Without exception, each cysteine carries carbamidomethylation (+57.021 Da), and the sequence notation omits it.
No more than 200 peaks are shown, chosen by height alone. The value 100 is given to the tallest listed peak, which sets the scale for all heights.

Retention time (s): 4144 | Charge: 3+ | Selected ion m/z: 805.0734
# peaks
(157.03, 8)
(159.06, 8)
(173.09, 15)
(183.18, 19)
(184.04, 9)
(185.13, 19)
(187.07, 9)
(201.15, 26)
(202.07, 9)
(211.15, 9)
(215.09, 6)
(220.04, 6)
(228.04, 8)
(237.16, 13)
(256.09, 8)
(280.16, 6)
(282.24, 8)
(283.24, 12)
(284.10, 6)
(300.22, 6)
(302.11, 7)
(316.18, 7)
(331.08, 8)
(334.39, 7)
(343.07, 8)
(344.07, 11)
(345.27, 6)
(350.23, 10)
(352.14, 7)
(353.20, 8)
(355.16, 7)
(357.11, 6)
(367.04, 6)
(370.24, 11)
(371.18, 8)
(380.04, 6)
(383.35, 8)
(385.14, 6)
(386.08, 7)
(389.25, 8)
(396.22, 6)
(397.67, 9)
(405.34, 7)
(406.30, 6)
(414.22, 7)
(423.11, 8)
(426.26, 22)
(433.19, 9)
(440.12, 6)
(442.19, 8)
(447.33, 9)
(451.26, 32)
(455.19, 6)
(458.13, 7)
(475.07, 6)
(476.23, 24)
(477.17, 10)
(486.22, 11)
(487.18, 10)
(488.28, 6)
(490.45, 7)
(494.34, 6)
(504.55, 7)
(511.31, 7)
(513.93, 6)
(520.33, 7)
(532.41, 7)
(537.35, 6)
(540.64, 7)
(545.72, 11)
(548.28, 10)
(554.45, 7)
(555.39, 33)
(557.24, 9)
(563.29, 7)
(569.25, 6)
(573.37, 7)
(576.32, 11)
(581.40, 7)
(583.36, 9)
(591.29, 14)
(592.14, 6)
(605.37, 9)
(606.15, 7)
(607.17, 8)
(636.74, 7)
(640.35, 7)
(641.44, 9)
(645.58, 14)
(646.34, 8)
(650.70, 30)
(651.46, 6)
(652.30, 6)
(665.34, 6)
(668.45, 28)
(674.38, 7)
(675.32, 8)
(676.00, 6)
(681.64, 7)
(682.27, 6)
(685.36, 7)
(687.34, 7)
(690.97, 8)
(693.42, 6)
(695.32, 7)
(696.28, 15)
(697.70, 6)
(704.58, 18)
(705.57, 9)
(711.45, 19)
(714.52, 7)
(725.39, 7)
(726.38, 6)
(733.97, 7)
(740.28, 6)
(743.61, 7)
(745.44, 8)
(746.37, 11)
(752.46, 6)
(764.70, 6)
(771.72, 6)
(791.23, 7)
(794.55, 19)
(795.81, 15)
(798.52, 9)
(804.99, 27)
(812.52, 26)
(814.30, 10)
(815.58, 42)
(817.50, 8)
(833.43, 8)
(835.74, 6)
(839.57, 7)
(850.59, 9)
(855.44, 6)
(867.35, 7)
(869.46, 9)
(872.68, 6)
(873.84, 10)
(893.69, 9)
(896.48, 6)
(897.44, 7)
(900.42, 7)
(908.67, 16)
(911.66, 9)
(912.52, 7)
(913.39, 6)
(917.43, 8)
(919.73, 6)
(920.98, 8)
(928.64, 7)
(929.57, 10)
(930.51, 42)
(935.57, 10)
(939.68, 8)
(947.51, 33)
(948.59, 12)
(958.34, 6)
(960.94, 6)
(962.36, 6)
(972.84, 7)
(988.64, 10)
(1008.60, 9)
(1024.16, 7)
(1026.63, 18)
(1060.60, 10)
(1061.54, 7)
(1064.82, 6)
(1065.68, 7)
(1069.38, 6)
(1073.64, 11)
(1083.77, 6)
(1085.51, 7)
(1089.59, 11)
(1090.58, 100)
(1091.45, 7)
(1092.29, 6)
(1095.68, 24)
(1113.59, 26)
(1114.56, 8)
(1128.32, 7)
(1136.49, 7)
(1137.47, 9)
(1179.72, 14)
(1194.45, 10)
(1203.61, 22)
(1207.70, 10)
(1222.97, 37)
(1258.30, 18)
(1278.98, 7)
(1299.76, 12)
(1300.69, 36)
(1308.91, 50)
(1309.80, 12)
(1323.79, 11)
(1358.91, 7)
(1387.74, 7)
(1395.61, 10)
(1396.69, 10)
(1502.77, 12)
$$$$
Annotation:
185.13 → y_1 +R[Label:13C(6)15N(4)]
426.26 → y_3 +LQ
555.39 → y_4 +E
668.45 → y_5 +L
815.58 → y_6 +F
930.51 → y_7 +D
1090.58 → y_8 +C
1203.61 → y_9 +I
1300.69 → y_10 +P
650.70 → y_10^2+
1387.74 → y_11 +S
1502.77 → y_12 +D
237.16 → b_2 +VH
350.23 → b_3 +L
451.26 → b_4 +T
711.45 → b_6 +PY
812.52 → b_7 +T
911.66 → b_8 +V
1026.63 → b_9 +D
1113.59 → b_10 +S
557.24 → b_10^2+
1323.79 → b_12 +PI
537.35 → y_4-H2O
798.52 → y_6-NH3
693.42 → b_6-H2O
1008.60 → b_9-H2O
920.98 → b_16-H2O^2+
548.28 → b_5 or b_10-H2O^2+
1091.45 → y_8 M+1
1114.56 → b_10 M+1
Best candidate: VHLTPYTVDSPICDFLELQR[Label:13C(6)15N(4)] (0.99)
Modified residues: a heavy SILAC label on R20
Formula: C102[13C]6H167N23[15N]4O33S
Theoretical neutral mass: 2412.2023 Da
Backbone bonds with an ion: 16 of 19
Taxon: Homo sapiens
Precursor neutral mass: 2412.198 Da
Order taken from the database: V1-H2, P5-Y6, L18-Q19

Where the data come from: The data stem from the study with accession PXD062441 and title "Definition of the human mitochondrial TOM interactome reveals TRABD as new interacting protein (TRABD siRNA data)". Organism of origin: Homo sapiens. Recorded for this sample: strain: HEK293 Flp-In T-REx; material: whole cell lysate; medium: SILAC DMEM high glucose with 10% dialyzed FBS; time: 72 h after siRNA transfection; silac mix: TRABD siRNA versus non-targeting siRNA. For digestion, trypsin was used. The instrument in this experiment was Orbitrap Ascend; ions were fragmented by HCD. Expect fragment mass errors of up to 0.5 m/z.